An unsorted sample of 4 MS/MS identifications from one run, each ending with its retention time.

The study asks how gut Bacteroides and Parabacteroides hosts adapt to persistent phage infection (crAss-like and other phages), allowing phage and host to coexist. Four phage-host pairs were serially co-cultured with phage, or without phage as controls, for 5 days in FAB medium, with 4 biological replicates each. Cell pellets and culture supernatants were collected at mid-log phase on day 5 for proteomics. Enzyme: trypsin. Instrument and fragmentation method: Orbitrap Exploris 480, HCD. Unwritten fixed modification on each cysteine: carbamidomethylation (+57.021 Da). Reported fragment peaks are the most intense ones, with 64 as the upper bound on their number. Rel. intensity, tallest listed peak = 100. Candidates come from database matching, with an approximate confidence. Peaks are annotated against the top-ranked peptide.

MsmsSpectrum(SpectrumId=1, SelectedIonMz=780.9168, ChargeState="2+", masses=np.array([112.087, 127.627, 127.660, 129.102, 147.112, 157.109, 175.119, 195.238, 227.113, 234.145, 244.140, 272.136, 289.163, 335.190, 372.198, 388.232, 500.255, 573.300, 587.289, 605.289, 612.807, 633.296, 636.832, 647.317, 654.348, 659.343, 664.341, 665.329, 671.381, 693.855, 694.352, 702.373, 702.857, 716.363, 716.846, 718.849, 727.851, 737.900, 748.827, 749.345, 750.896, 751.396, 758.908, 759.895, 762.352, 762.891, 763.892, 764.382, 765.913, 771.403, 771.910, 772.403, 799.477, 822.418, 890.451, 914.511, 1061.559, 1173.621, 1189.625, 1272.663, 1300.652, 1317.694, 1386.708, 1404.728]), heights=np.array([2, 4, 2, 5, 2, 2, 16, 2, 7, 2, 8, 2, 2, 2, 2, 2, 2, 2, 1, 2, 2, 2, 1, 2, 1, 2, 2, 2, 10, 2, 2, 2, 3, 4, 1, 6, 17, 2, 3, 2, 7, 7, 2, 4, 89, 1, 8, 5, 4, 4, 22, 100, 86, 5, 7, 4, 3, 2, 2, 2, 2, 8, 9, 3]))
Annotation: immonium R-NH3 = 112.087; y1-H2O = 157.109; y1 = 175.119; b2-NH3 = 227.113; b2 = 244.140; y2-NH3 = 272.136; y2 = 289.163; b3 = 372.198; y3 = 388.232; b4 = 500.255; b11++ = 636.832; b5 = 647.317; y6-NH3 = 654.348; y11++ = 659.343; y6 = 671.381; b12++ = 693.855; b12++ 13C = 694.352; b6 = 762.352; p-H2O++ = 771.910; p-NH3++ = 772.403; y7 = 799.477; b7 = 890.451; y8 = 914.511; y9 = 1061.559; b10 = 1173.621; y10 = 1189.625; b11 = 1272.663; y11-NH3 = 1300.652; y11 = 1317.694; b12 = 1386.708
Assignment: SRQQFDKPSVVNR
Estimated probability: 0.99
Elution time: 37.7 minutes

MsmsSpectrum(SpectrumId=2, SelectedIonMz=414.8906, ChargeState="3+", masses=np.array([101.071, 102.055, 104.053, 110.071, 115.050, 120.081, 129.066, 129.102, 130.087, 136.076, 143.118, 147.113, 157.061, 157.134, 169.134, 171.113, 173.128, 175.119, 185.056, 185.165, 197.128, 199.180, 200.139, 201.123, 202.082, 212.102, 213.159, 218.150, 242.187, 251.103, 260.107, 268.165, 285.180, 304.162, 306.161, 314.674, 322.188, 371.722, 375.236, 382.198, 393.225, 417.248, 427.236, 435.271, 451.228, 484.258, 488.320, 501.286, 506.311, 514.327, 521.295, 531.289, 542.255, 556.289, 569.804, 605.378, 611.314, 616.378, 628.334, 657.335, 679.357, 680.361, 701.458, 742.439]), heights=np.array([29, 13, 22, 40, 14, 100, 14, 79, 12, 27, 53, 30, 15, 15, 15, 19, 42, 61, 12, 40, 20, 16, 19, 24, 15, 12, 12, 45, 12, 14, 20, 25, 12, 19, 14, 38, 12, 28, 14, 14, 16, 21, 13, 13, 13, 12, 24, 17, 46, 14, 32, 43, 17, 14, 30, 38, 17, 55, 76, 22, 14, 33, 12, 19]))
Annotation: immonium E = 102.055; immonium H = 110.071; immonium F = 120.081; y1 = 175.119; b2-NH3 = 185.056; b2 = 202.082; y2 = 322.188; y6++ = 371.722; y7-H2O++ = 427.236; y3 = 435.271; y4 = 506.311; y9++ = 521.295; y10-NH3++ = 569.804; y5 = 605.378; y6 = 742.439
Assignment: SNGLEHVALFR
Estimated probability: 0.99
Elution time: 60.3 minutes

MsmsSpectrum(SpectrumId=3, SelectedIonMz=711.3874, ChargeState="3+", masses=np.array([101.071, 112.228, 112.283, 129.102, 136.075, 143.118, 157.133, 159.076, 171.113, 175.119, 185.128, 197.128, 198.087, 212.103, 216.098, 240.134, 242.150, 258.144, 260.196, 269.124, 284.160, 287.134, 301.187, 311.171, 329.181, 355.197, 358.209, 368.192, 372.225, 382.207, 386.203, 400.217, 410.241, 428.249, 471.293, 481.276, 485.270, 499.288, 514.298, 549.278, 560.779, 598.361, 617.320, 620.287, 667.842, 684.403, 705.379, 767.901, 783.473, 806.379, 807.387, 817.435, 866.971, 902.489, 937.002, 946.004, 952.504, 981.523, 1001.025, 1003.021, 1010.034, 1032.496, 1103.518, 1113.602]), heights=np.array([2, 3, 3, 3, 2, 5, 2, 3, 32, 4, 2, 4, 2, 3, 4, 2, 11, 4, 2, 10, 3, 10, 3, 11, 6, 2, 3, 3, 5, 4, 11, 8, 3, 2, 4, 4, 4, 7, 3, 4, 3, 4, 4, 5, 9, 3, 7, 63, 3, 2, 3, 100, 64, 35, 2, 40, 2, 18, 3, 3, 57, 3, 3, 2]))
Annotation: immonium Q = 101.071; immonium Y = 136.075; a2 = 143.118; IA-CO internal = 157.133; AS internal = 159.076; b2 = 171.113; y1 = 175.119; IA internal = 185.128; SQ-H2O internal = 198.087; PN internal = 212.103; SQ internal = 216.098; SAV-H2O internal = 240.134; b3 = 242.150; SAV internal = 258.144; ASQ-H2O internal = 269.124; ASQ internal = 287.134; a4 = 301.187; b4-H2O = 311.171; b4 = 329.181; a5 = 372.225; b5-H2O = 382.207; b5 = 400.217; a6 = 471.293; b6-H2O = 481.276; b6 = 499.288; y4 = 549.278; y9++ = 560.779; b7 = 598.361; y10++ = 617.320; y11++ = 667.842; y5 = 705.379; y13++ = 767.901; y14++ = 817.435; y15++ = 866.971; y16++ = 902.489; y17-H2O++ = 937.002; y17++ = 946.004; y18++ = 981.523; y19-H2O++ = 1001.025; y19++ = 1010.034; y9-NH3 = 1103.518
Assignment: IGASAVVLSTIASQERPNYR
Estimated probability: 0.99
Elution time: 74.6 minutes

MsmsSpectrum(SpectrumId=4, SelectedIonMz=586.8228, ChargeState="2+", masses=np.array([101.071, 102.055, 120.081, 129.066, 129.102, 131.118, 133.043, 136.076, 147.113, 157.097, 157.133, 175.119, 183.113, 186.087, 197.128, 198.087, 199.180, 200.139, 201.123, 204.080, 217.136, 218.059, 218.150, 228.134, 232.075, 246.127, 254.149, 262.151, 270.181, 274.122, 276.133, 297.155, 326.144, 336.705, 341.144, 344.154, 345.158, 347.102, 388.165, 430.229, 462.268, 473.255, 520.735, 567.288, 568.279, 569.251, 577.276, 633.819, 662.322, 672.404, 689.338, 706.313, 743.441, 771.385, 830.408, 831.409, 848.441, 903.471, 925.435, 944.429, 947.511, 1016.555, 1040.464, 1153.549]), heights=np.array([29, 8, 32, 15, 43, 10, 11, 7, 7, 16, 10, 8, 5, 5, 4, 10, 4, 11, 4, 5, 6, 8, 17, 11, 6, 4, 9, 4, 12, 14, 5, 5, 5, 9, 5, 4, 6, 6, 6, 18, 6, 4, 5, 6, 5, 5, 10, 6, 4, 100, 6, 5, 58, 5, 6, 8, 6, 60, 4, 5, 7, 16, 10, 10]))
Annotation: a2 = 129.102; immonium C(cam) = 133.043; b2 = 157.097; y1 = 175.119; TV-H2O internal = 183.113; TV internal = 201.123; CA-CO internal = 204.080; CA internal = 232.075; LC-CO internal = 246.127; y2 = 262.151; b3 = 270.181; LC internal = 274.122; y6++ = 336.705; LCA internal = 345.158; y4 = 462.268; y6 = 672.404; y7 = 743.441; y8 = 903.471; y9 = 1016.555
Assignment: GVLCAPITVSR
Estimated probability: 0.90
Likely interfering peptide: GAGSAIGCEFQILDDDKHPDAK, 4+, precursor 586.78. Ions: b2 = 129.066; y1 = 147.113; b3 = 186.087; y2 = 218.150; b5 = 344.154; y4 = 430.229; y5 = 567.288; y8 = 925.435; y9 = 1040.464; y10 = 1153.549
Elution time: 64.3 minutes